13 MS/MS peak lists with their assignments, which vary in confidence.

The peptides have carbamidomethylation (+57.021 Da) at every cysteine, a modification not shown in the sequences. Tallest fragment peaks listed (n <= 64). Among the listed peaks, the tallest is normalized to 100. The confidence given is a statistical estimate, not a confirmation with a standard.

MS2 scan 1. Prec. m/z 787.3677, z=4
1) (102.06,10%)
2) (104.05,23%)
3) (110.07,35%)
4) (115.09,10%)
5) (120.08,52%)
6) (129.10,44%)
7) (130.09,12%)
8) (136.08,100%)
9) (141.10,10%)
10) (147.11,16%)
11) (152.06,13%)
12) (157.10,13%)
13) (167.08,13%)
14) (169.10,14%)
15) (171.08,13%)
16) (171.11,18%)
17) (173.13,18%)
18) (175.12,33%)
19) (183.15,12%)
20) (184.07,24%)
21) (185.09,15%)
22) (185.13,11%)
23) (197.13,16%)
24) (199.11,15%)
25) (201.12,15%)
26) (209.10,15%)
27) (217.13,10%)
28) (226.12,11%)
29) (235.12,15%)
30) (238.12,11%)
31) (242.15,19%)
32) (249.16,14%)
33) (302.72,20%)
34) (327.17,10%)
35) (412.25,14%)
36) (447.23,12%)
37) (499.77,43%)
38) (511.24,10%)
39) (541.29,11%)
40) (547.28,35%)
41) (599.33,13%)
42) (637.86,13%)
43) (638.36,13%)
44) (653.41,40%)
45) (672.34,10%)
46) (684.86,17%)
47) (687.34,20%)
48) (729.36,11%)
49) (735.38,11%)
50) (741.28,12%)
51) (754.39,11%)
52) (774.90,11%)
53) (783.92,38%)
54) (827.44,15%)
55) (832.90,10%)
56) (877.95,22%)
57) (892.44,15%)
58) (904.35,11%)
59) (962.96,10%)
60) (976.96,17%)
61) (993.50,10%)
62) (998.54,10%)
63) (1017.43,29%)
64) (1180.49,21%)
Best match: no reliable match
Measured neutral mass: 3145.442 Da

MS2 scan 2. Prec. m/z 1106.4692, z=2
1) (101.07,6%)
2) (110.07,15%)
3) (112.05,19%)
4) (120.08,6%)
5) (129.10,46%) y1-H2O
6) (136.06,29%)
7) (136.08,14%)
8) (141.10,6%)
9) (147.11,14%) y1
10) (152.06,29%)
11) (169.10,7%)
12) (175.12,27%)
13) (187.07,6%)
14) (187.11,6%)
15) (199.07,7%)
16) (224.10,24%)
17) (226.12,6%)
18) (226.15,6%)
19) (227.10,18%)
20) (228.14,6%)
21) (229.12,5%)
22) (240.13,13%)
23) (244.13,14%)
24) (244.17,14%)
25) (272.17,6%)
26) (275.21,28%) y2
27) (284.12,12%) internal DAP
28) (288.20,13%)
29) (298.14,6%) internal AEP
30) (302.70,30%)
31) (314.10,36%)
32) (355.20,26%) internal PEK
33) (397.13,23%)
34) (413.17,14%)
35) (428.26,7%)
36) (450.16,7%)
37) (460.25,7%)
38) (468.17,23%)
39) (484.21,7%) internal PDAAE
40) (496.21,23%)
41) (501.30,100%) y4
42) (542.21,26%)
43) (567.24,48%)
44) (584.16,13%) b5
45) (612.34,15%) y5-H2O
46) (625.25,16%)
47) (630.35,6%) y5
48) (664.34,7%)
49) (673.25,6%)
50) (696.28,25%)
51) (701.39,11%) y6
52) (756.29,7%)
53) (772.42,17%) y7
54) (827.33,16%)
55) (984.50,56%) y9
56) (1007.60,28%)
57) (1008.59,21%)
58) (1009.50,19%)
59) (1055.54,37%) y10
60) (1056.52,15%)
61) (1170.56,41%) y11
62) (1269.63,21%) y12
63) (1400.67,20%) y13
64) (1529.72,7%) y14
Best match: ATS[Phospho]EDVEMVDAPDAAEPEKK
Chance of being right: 50%
Also possible: AT[Phospho]SEDVEMVDAPDAAEPEKK, probability 45%
The site of the modification is ambiguous.
Measured neutral mass: 2210.924 Da

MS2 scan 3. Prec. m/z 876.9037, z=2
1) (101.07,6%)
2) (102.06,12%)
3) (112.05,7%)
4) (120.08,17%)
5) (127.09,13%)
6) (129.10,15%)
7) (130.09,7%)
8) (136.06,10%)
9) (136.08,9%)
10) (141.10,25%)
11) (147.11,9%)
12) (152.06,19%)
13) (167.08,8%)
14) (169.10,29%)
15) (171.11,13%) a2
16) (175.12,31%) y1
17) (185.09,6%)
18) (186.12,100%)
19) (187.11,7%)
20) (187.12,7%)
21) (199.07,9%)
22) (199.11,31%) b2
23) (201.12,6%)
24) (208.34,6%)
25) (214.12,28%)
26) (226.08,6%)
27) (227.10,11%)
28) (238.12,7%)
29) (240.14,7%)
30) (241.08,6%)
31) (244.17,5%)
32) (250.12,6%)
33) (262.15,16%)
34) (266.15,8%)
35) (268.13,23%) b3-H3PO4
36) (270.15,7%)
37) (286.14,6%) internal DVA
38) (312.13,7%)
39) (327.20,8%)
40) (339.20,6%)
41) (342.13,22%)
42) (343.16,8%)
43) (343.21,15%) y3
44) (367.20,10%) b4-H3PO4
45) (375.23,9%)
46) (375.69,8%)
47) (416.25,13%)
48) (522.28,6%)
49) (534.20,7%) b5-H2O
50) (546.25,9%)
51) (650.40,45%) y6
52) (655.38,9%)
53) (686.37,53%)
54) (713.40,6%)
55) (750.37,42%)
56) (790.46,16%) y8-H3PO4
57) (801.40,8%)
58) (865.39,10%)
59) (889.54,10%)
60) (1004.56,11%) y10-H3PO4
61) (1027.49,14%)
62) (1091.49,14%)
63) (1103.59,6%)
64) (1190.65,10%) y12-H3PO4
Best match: TPS[Phospho]VSVDVAS[Phospho]PPLPAR
Chance of being right: 55%
Also possible: TPSVS[Phospho]VDVAS[Phospho]PPLPAR, probability 35%; T[Phospho]PSVSVDVAS[Phospho]PPLPAR, probability 5%
The site of the modification is ambiguous.
Measured neutral mass: 1751.793 Da

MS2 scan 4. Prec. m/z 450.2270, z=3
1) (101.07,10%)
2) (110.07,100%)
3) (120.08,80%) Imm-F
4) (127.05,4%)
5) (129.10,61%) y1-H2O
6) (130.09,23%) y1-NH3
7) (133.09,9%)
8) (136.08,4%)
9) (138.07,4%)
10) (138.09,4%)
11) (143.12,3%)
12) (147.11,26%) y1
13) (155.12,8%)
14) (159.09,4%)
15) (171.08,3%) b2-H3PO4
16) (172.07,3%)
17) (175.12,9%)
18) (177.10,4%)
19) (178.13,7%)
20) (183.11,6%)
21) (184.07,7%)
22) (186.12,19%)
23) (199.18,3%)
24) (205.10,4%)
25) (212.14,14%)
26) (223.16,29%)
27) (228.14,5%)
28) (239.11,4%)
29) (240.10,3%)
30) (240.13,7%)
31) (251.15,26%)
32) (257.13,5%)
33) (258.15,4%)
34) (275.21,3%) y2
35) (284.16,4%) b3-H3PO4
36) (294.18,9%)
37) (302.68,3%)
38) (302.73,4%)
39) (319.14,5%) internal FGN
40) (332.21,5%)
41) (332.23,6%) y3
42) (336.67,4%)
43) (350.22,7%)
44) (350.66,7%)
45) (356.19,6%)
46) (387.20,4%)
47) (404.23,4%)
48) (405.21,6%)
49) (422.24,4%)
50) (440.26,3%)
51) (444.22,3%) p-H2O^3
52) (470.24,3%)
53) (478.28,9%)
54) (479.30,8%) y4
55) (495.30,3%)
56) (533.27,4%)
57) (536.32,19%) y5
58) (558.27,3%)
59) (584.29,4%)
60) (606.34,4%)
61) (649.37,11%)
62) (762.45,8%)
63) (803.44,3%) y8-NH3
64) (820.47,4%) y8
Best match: TS[Phospho]IFGNLGFGKK
Chance of being right: 70%
Also possible: T[Phospho]SIFGNLGFGKK, probability 25%
The site of the modification is ambiguous.
Measured neutral mass: 1347.659 Da

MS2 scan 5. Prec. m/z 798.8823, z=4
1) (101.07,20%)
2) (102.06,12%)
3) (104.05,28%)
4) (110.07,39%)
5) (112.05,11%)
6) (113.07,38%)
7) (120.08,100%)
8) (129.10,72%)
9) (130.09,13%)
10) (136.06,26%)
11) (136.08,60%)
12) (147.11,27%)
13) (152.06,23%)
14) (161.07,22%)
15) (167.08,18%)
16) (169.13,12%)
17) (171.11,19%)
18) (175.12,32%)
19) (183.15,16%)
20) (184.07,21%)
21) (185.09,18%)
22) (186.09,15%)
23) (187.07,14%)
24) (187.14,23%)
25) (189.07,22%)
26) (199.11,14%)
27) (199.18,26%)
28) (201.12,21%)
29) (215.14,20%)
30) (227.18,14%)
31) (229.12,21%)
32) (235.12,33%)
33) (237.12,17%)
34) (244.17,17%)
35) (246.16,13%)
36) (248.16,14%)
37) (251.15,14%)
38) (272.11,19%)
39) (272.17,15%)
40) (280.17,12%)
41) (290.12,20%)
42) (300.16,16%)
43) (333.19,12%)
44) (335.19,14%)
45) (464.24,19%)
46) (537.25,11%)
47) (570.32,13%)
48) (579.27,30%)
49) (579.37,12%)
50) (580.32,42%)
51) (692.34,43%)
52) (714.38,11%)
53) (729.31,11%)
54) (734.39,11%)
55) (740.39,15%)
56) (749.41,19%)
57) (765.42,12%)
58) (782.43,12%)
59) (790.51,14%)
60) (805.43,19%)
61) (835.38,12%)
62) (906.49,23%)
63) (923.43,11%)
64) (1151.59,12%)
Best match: none found
Measured neutral mass: 3191.500 Da

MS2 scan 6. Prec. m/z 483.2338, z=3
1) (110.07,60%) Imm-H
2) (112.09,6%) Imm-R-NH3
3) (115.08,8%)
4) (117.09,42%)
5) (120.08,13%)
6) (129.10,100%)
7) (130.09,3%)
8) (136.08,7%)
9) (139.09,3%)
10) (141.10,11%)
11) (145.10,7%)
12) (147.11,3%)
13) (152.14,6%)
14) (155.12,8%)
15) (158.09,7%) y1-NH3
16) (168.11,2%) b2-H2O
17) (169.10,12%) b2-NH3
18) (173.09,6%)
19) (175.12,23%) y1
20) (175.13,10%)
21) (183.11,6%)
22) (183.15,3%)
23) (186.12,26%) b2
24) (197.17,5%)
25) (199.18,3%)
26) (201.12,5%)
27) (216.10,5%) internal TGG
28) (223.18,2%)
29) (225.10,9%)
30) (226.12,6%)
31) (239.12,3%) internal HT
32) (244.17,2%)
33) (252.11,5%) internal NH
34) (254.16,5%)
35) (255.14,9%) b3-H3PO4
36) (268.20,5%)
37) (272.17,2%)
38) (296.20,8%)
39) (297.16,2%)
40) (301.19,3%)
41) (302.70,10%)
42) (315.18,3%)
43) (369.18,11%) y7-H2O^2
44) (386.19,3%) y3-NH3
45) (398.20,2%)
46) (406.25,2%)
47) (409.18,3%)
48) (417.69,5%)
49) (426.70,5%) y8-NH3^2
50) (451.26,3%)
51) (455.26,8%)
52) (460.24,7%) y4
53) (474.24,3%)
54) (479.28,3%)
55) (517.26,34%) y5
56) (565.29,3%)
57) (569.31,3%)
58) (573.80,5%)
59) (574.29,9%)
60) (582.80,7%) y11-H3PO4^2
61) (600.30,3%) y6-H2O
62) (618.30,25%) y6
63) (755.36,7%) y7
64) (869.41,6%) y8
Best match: GKS[Phospho]LLNHTGGPMR
Chance of being right: 99%
Modified residues: phosphorylation on S3 | Precursor error: -0.5 ppm | Backbone bonds with an ion: 7 of 12 | Measured neutral mass: 1446.680 Da | Order not fixed by the main ion series: G1-K2, S3-L5, G10-M12

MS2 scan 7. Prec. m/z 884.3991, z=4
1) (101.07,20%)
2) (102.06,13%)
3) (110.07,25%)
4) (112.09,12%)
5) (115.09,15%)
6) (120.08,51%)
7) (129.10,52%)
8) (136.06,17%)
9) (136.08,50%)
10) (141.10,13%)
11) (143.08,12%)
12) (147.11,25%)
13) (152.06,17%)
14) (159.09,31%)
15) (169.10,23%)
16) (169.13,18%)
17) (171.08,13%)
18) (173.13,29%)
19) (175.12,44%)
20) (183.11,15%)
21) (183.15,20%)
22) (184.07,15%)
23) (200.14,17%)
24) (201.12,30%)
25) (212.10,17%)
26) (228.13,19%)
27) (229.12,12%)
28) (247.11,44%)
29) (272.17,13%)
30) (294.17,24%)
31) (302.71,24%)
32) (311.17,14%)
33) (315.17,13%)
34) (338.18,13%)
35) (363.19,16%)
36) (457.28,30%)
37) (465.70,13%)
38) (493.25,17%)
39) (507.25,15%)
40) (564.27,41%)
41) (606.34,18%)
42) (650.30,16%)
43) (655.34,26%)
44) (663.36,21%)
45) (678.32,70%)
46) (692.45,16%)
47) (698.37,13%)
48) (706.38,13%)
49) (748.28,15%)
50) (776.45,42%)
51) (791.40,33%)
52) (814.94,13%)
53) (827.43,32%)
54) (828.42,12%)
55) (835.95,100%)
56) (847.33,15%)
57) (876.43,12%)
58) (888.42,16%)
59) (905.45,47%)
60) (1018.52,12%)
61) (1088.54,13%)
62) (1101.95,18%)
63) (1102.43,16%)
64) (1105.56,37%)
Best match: none found
Measured neutral mass: 3533.567 Da

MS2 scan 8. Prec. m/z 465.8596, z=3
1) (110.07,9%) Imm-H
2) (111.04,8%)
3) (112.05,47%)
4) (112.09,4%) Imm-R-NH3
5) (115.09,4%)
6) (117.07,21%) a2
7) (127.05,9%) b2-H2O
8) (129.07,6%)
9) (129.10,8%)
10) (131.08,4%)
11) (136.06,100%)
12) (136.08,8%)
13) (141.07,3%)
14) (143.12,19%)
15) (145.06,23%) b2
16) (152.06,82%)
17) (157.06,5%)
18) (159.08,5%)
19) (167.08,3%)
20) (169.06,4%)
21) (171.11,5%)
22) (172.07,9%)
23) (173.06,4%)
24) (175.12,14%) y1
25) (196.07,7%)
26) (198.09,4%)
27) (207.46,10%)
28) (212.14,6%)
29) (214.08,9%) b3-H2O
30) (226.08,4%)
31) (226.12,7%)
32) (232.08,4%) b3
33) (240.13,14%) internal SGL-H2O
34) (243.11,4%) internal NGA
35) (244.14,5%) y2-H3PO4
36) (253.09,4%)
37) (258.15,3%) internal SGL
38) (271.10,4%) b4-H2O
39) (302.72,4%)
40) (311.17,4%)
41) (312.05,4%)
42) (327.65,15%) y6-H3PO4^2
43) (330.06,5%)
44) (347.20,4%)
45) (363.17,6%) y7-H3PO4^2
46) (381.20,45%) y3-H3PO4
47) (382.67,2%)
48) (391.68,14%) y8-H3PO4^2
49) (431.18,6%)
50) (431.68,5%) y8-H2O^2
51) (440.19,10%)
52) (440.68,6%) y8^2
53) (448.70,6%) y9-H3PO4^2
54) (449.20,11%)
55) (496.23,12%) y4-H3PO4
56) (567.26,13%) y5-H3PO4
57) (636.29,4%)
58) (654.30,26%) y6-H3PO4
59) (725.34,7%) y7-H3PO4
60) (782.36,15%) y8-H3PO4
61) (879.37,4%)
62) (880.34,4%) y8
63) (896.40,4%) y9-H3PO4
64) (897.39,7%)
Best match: GSSGLNGASADHS[Phospho]R
Chance of being right: 99%
Modified residues: phosphorylation on S13 | Precursor error: -0.4 ppm | Backbone bonds with an ion: 4 of 13 | Measured neutral mass: 1394.557 Da | Order not fixed by the main ion series: G1-S2, G4-N6, G7-S13

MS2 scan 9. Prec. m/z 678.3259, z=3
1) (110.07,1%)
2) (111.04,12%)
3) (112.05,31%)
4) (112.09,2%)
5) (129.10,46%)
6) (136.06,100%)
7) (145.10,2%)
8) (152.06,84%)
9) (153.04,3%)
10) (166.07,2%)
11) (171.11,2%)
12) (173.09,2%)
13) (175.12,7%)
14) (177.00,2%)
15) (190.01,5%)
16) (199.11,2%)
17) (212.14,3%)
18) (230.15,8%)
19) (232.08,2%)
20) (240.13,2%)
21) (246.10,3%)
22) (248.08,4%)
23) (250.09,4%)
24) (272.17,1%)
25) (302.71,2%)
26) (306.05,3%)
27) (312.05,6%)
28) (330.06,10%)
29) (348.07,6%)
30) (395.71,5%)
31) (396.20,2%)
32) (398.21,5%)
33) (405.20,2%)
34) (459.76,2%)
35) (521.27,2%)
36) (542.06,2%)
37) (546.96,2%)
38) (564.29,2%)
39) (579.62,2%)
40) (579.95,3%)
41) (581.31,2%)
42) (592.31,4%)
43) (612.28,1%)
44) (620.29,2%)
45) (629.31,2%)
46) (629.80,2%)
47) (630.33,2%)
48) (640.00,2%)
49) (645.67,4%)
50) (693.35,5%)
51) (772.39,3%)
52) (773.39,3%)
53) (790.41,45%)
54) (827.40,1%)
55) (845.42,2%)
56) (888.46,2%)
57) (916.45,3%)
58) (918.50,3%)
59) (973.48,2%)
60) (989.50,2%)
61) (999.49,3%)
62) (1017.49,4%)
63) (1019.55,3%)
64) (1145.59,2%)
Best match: not identified
Measured neutral mass: 2031.956 Da

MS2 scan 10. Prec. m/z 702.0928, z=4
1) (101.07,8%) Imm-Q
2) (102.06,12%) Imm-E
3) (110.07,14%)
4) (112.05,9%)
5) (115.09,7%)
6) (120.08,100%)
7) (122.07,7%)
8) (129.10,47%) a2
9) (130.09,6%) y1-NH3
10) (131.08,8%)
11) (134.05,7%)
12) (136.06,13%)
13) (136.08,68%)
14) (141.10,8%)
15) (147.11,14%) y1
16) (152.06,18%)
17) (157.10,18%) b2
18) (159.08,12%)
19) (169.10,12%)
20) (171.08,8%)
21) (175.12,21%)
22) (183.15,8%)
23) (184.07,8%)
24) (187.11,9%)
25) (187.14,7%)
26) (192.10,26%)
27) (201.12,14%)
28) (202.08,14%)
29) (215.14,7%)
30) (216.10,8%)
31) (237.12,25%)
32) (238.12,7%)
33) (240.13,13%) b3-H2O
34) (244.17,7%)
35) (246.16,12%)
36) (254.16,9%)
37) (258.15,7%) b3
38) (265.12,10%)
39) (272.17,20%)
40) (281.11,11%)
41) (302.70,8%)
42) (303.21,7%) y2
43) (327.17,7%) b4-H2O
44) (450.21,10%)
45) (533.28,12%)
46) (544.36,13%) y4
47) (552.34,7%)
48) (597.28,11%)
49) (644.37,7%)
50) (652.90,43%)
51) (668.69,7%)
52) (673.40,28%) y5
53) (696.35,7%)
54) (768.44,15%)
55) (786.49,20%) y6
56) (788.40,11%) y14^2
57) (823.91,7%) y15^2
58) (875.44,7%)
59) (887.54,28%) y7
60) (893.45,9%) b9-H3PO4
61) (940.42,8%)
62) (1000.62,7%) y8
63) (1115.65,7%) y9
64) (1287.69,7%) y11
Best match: VGTSPRPES[Phospho]PAASNSGDDLTIEQLRK
Chance of being right: 60%
Also possible: VGTS[Phospho]PRPESPAASNSGDDLTIEQLRK, probability 40%
The site of the modification is ambiguous.
Measured neutral mass: 2804.342 Da

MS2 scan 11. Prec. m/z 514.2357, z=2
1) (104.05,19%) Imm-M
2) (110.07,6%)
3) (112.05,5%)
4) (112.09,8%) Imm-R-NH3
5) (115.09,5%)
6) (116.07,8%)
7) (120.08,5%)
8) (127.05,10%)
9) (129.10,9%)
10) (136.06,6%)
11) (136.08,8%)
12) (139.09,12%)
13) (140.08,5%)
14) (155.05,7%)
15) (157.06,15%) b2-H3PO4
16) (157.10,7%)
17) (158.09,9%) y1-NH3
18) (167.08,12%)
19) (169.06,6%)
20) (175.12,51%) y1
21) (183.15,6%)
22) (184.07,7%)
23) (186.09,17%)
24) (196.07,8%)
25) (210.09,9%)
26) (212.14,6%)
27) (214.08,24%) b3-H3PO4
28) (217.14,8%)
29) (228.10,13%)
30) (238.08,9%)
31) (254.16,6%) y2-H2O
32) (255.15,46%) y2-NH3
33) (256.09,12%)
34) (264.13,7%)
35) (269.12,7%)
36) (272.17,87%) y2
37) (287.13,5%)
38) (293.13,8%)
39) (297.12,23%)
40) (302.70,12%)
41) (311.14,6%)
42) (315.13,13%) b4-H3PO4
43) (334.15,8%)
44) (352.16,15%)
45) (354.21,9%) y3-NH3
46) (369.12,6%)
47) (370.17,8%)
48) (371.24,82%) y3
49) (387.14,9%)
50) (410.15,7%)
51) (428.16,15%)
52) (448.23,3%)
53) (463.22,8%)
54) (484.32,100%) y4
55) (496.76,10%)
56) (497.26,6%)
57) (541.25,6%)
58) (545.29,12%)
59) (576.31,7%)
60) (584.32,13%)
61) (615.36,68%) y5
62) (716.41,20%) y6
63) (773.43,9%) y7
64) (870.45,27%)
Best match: SS[Phospho]GTMIVPR
Chance of being right: 70%
Also possible: S[Phospho]SGTMIVPR, probability 25%
The site of the modification is ambiguous.
Measured neutral mass: 1026.457 Da

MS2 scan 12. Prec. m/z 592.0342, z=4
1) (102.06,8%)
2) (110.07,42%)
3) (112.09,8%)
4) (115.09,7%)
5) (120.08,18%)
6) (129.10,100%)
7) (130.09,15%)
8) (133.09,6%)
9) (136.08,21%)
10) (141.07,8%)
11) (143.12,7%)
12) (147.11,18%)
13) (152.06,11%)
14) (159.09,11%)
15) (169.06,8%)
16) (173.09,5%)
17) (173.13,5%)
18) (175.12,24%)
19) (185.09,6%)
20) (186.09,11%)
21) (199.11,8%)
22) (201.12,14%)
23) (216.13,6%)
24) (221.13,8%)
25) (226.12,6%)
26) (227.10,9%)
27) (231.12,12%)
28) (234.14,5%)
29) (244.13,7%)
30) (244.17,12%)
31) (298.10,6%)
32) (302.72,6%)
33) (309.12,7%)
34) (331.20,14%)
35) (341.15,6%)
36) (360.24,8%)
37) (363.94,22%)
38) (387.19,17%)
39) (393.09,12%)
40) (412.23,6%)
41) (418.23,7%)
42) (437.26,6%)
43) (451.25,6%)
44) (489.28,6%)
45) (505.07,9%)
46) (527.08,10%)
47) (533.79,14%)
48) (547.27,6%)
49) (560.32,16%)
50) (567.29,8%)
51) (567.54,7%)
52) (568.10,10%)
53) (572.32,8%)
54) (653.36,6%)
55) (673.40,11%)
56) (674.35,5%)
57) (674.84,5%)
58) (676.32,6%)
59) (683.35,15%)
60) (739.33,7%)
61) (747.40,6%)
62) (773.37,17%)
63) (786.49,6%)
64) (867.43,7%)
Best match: no reliable match
Measured neutral mass: 2364.108 Da

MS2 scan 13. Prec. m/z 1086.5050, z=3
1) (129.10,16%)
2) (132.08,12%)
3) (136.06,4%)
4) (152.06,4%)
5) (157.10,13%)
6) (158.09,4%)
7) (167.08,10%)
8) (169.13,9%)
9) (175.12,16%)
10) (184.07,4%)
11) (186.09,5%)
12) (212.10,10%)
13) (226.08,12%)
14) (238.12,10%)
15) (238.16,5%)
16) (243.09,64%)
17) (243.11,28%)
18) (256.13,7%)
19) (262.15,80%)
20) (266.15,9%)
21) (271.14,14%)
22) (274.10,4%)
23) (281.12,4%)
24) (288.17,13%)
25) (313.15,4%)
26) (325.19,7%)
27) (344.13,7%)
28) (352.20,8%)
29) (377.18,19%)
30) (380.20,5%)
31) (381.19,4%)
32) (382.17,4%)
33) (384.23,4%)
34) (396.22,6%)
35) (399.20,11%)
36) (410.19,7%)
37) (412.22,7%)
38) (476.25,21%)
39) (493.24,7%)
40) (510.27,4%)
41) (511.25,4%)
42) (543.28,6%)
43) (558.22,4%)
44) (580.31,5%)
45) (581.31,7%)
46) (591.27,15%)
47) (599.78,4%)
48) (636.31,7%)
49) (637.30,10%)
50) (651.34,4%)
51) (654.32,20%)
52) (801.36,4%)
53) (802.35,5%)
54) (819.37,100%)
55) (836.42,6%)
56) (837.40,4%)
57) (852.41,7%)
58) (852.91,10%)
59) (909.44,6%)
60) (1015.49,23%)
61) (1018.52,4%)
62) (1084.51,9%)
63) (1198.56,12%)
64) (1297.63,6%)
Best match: no reliable match
Measured neutral mass: 3256.493 Da

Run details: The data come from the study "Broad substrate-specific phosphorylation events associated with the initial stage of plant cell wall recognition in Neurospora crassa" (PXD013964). Biological source: Neurospora crassa. Spectrometer: Q Exactive.